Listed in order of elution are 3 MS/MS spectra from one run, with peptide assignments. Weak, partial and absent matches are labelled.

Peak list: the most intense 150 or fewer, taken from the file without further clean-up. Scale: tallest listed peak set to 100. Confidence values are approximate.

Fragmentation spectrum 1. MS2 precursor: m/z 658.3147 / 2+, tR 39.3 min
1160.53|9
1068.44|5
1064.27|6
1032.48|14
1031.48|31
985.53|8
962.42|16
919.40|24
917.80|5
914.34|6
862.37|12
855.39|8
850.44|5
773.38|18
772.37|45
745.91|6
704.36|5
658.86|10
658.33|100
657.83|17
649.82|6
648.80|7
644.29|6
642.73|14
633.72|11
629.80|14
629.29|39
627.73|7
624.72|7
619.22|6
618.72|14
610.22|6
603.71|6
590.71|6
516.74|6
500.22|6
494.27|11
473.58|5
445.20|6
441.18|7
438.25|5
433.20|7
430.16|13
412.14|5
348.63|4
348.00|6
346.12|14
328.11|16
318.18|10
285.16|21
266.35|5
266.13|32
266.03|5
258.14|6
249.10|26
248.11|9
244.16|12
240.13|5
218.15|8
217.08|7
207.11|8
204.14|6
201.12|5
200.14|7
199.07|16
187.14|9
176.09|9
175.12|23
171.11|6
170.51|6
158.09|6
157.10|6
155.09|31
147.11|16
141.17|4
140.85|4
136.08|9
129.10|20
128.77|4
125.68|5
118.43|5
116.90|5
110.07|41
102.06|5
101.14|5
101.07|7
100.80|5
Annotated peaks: no assignments
Sequence: unassigned

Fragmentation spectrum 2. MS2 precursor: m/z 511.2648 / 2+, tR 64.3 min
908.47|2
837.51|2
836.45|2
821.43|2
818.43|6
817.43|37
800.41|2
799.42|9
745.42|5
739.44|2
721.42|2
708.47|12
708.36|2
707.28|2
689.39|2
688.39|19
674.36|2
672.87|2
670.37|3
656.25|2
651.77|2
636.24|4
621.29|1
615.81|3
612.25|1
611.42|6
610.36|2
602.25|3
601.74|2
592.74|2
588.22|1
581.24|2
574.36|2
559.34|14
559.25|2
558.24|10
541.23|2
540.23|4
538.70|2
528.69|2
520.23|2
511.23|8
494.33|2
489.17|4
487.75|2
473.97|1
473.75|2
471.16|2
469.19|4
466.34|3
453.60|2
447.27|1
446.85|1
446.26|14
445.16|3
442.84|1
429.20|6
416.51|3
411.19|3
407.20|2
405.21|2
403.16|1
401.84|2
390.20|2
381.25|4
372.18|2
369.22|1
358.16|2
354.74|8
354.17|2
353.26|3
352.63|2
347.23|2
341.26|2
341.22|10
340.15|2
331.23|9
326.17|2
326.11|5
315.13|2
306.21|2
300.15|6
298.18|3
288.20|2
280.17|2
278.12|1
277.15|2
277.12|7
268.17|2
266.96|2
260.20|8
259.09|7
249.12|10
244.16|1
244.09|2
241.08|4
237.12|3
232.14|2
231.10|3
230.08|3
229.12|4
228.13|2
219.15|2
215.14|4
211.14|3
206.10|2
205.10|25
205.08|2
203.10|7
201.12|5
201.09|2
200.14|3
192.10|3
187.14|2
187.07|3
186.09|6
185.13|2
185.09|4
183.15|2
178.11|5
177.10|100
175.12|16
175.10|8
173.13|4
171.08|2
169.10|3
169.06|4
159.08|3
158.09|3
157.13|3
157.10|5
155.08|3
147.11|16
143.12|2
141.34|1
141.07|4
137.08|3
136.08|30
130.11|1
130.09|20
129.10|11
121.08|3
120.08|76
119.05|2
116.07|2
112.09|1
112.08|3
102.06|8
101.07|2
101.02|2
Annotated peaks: 147.11 is y1 +K | 260.20 is y2 +I | 331.23 is y3 +A | 446.26 is y4 +D | 559.34 is y5 +I | 280.17 is y5 2+ | 688.39 is y6 +E | 817.43 is y7 +E | 205.10 is b2 +GF | 129.10 is y1-H2O | 130.09 is y1-NH3 | 670.37 is y6-H2O | 799.42 is y7-H2O | 800.41 is y7-NH3 | 473.75 is y8-H2O 2+ | 177.10 is a2 | 157.13 is internal AI-CO | 159.08 is internal DA-CO | 185.13 is internal AI | 187.07 is internal DA | 201.12 is internal ID-CO | 229.12 is internal ID | 231.10 is internal EE-CO | 241.08 is internal EE-H2O | 249.12 is internal FE-CO | 259.09 is internal EE | 277.12 is internal FE | 300.15 is internal IDA | 340.15 is internal EID-H2O | 358.16 is internal EID | 429.20 is internal EIDA | 102.06 is Imm-E | 120.08 is Imm-F | 121.08 is Imm-F isotope | 130.11 is y1-H2O isotope | 178.11 is a2 isotope | 206.10 is b2 isotope | 689.39 is y6 isotope | 818.43 is y7 isotope
Sequence: GFEEIDAIK [99%]

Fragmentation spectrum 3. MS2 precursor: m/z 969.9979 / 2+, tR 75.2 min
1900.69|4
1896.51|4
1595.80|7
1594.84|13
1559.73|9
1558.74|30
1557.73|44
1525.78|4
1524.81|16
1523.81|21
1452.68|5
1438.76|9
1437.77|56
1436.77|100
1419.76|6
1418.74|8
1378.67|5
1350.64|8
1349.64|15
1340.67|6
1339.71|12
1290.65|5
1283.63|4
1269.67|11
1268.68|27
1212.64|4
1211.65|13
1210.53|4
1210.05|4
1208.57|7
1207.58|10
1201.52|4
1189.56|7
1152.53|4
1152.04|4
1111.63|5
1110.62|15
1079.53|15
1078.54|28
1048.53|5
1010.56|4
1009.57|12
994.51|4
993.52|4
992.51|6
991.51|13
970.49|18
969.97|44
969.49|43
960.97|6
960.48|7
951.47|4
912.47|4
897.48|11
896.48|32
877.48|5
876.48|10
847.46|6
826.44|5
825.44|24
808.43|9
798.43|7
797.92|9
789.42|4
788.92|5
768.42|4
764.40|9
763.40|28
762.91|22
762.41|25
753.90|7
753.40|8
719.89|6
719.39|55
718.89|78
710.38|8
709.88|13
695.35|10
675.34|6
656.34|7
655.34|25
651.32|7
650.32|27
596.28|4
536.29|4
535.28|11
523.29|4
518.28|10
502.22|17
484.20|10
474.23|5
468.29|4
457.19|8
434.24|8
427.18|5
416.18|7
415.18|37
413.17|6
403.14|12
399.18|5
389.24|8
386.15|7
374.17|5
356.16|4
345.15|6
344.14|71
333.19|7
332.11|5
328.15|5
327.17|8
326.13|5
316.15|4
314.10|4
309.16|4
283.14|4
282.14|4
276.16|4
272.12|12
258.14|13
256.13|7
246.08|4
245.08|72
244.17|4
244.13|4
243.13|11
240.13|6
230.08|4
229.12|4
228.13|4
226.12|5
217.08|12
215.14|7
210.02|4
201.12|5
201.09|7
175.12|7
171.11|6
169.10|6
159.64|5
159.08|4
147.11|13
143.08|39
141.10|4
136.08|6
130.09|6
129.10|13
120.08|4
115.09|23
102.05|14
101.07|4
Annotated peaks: no assignments
Sequence: not identified

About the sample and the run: Sample species: Marchantia polymorpha. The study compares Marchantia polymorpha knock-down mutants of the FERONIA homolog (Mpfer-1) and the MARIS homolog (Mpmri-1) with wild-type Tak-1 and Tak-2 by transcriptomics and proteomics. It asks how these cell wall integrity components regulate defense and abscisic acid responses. The peptides result from digestion with trypsin. The fragmentation method was HCD, and the measurements were made on Q Exactive Plus.